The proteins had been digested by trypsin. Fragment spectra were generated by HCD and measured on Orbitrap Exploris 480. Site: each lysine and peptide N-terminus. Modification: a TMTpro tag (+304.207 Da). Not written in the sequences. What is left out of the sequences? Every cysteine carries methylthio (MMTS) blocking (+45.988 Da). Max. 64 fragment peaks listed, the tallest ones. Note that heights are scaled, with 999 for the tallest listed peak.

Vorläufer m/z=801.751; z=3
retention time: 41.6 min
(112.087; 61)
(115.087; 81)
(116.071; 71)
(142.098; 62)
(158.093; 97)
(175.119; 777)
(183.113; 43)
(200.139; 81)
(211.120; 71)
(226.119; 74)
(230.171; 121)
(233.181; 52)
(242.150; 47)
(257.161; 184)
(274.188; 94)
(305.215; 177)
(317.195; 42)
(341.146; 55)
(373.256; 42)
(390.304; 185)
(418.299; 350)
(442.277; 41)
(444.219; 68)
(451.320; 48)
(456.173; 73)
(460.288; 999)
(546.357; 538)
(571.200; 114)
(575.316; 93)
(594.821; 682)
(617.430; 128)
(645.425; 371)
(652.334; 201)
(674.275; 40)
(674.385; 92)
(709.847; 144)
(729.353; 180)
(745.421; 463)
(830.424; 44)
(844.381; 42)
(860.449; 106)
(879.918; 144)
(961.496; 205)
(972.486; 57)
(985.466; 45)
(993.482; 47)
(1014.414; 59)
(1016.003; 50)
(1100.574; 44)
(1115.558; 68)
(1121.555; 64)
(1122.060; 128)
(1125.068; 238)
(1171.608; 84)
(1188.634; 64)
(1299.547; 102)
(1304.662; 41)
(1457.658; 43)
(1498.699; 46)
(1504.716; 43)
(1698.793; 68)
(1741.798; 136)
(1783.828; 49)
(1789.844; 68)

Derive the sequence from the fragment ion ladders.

For precursor m/z 801.751 and charge 3+: neutral mass 2402.231 Da.

In the y series, reading runs from the C-terminus and begins at water plus a proton (19.018):
y1 175.119: +156.101 = R
y2 274.188: +99.069 = V
y3 373.256: +99.068 = V
y4 460.288: +87.032 = S
y5 575.316: +115.028 = D
y6 674.385: +99.069 = V
y7 745.421: +71.036 = A
y8 860.449: +115.028 = D
y9 961.496: +101.047 = T
y11 1188.634: +227.138 = a gap (could be A + R, or L/I + N, or Q + V, in either order)
MH+ minus the last y ion: 1214.60 = a gap (residues unknown)

b ladder, read from the N-terminal end, beginning with a proton (1.007):
b1 418.299: +417.292 = L/I with the terminal +304.21
b2 546.357: +128.058 = Q
b3 645.425: +99.068 = V

Joining the ladders at b 645.425 and y 1188.634: 570.19 = a gap (residues unknown)

Combined: LQV<gap 570.19><gap 227.138>TDAVDSVVR. These steps give only the mass of each gap. L stands for leucine or isoleucine, which have the same mass.

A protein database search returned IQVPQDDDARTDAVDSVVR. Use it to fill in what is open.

Gap 570.19 -> PQDDD (570.192)
Gap 227.138 -> AR (227.138)
The whole peptide comes to 2402.236 Da, against 2402.231 measured.

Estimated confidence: very high, 99%
Identified fragments:
m/z 112.09: imm. R-NH3
m/z 158.09: y1-NH3
m/z 175.12: y1
m/z 226.12: PQ internal
m/z 257.16: y2-NH3
m/z 274.19: y2
m/z 305.22: whole tag
m/z 341.15: PQD internal
m/z 373.26: y3
m/z 390.30: a1
m/z 418.30: b1
m/z 442.28: y4-H2O
m/z 444.22: DART internal
m/z 456.17: PQDD internal
m/z 460.29: y4
m/z 546.36: b2
m/z 571.20: PQDDD internal
m/z 575.32: y5
m/z 594.82: y11++
m/z 617.43: a3
m/z 645.43: b3
m/z 652.33: y12++
m/z 674.39: y6
m/z 709.85: y13++
m/z 745.42: y7
m/z 860.45: y8
m/z 879.92: y16++
m/z 961.50: y9
m/z 972.49: b15++
m/z 993.48: y18++
m/z 1016.00: b16++
m/z 1171.61: y11-NH3
m/z 1188.63: y11
m/z 1741.80: y16-NH3